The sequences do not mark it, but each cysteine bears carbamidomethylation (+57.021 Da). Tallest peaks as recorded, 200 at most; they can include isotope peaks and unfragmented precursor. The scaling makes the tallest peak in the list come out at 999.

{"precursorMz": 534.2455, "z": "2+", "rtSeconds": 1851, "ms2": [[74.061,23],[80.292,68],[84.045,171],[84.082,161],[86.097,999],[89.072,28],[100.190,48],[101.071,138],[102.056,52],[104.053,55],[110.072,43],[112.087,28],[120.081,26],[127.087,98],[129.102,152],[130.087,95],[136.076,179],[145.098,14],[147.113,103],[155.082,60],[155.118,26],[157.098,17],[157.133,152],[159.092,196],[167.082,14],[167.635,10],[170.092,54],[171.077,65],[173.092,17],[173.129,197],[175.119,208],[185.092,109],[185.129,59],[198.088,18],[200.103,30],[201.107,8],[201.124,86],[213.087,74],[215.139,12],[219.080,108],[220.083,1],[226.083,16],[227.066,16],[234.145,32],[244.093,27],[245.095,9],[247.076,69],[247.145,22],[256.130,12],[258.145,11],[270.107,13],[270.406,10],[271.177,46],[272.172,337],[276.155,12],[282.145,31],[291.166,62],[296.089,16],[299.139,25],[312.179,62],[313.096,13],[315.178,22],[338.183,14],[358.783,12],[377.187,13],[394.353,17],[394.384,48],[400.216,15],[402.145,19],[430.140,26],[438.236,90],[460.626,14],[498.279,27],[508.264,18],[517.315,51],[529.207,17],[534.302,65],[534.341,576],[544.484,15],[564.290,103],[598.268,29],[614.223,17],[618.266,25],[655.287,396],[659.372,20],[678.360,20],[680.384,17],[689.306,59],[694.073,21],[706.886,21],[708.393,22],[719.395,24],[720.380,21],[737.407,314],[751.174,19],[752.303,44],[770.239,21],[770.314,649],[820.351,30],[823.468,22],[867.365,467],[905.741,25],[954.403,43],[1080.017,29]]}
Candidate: LSPDGCFGSK 99%
Molecular formula: C45H70N12O16S | Monoisotopic mass: 1066.4753 Da | Share of listed intensity explained: 46% | Cleavages seen: 9 of 9 | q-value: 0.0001 | Protein: Nuclear protein localization, putative (C4Q7T4) | Residues: 369-378 | Taxon: Schistosoma mansoni | Precursor neutral mass: 1066.476 Da
Identified fragments: 84.082 Imm-K-NH3, 86.097 Imm-L/I, 120.081 Imm-F, 129.102 y1-H2O, 130.087 y1-NH3, 147.113 y1, 157.098 internal-SP-CO, 167.082 internal-SP-H2O, 173.129 a2, 185.092 internal-SP, 201.124 b2, 213.087 internal-PD, 234.145 y2, 270.107 internal-PDG, 291.166 y3, 430.140 internal-PDGC, 438.236 y4, 598.268 y5, 655.287 y6, 752.303 y7-H2O, 770.314 y7, 867.365 y8, 954.403 y9

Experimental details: Sample species: Schistosoma mansoni. Sample details: material: esophageal fragment; time: adult, 45 days after mouse infection. Proteolysis: trypsin.